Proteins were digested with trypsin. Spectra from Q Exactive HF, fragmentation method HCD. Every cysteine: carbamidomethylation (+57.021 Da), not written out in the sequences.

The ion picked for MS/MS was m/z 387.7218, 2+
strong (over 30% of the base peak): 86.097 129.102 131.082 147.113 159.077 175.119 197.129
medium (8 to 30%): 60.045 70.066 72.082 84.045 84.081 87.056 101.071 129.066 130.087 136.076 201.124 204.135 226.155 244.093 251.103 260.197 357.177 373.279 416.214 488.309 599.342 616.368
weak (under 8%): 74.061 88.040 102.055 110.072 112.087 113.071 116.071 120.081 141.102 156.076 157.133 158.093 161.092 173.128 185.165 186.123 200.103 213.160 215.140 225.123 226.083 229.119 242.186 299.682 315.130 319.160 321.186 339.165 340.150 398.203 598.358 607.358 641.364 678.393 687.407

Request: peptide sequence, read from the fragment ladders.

The precursor ion at m/z 387.7218 carries charge 2+, so its neutral mass is 773.429 Da.

Reading the y ions from the C-terminus, with water plus a proton (19.018) as the start:
y1 147.113: +128.095 = K
y2 260.197: +113.084 = L/I
y3 373.279: +113.082 = L/I
y4 488.309: +115.030 = D
y5 616.368: +128.059 = Q
y6 687.407: +71.039 = A
Whole peptide (MH+) minus the last y ion: 87.03 = S

We match the spectrum to SAQDLLK, calculated mass 773.428 Da. Note that the steps do not separate L from I.

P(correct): 99%
Ion assignments: 131.082 [a2] | 86.097 [imm. L/I] | 129.102 [y1-H2O] | 147.113 [y1] | 159.077 [b2] | 60.045 [a1] | 130.087 [y1-NH3] | 357.177 [int(QDL)] | 84.081 [imm. K-NH3] | 101.071 [imm. Q] | 599.342 [y5-NH3] | 616.368 [y5] | 260.197 [y2] | 244.093 [int(QD)] | 84.045 [imm. Q-NH3] | 488.309 [y4] | 201.124 [int(DL-CO)] | 373.279 [y3] | 229.119 [int(DL)] | 687.407 [y6] | 598.358 [y5-H2O] | 315.130 [int(AQD)] | 299.682 [y5-H2O^2+] | 88.040 [imm. D] | 242.186 [y2-H2O] | 200.103 [int(AQ)]